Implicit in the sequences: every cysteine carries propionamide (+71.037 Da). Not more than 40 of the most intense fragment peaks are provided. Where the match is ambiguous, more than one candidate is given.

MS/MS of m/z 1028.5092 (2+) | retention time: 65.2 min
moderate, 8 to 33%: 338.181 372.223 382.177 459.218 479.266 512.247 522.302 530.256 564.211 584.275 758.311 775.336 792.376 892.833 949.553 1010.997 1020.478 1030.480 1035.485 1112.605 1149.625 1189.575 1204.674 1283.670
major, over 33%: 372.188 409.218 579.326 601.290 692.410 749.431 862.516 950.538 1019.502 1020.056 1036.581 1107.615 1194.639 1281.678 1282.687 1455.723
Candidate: NVASSAACSSASSLGLGLAYR
Certainty: confident
PTMs: only the fixed ones; Calculated mass: 2055.0055 Da; Bonds covered: 16 of 20; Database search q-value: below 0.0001; Source protein: Alpha-internexin (INA, Q16352); Location: 47-67; Observed mass: 2055.004 Da; Specificity: one end was not made by the enzyme; Order not fixed by the main ion series: N1-S4, Y20-R21
Fragment ions: 338.181 y2, 409.218 y3, 522.302 y4, 579.326 y5, 692.410 y6, 749.431 y7, 862.516 y8, 949.553 y9, 1036.581 y10, 1107.615 y11, 1194.639 y12, 1281.678 y13, 1455.723 y14, 372.188 b4, 459.218 b5, 530.256 b6, 601.290 b7, 775.336 b8, 512.247 b6-H2O, 584.275 b7-NH3, 758.311 b8-NH3, 1019.502 prec-H2O^2, 1282.687 y13 iso1

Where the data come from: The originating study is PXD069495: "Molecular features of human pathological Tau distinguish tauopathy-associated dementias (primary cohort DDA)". The sample under study is from Homo sapiens. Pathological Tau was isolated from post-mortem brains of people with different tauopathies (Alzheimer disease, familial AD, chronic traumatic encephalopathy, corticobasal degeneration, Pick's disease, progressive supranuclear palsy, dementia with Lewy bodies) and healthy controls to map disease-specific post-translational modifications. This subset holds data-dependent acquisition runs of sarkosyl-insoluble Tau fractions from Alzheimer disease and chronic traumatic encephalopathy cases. Sample details: material: cerebral cortex; clinical group: Alzheimer disease; extract: sarkosyl-insoluble fraction. Protease for the digest: trypsin. Acquisition instrument: timsTOF Pro.